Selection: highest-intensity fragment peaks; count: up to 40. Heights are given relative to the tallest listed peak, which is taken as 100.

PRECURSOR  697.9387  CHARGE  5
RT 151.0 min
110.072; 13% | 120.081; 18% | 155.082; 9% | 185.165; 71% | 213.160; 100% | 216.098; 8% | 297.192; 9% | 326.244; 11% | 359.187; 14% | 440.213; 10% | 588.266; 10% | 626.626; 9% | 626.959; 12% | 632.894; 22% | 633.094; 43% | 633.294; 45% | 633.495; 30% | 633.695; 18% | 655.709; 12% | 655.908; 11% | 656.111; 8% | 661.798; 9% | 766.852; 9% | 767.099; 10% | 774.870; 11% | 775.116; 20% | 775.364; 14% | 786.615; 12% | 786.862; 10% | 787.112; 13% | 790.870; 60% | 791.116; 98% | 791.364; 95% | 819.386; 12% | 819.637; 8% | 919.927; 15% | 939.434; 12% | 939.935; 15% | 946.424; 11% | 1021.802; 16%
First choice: LVLPGGIDTHTHMQFPFM(+15.99)GSRSIDDFHQGTK
Probability correct: 60%
Alternative assignments: none close
Assigned peaks: imm(H) 110.072; imm(F) 120.081; a2 185.165; b2 213.160; b3 326.244; y6^2 359.187; internal PGGID 440.213; y28^5 632.894; y28^5 M+1 633.094; y28^5 M+2 633.294; y28^5 M+3 633.495; y16^2 919.927; y27^3 1021.802

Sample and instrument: Species: Homo sapiens. Recorded for this sample: method: Q Exactive, LC-MS/MS. The proteins were cleaved with trypsin. Fragmentation: HCD.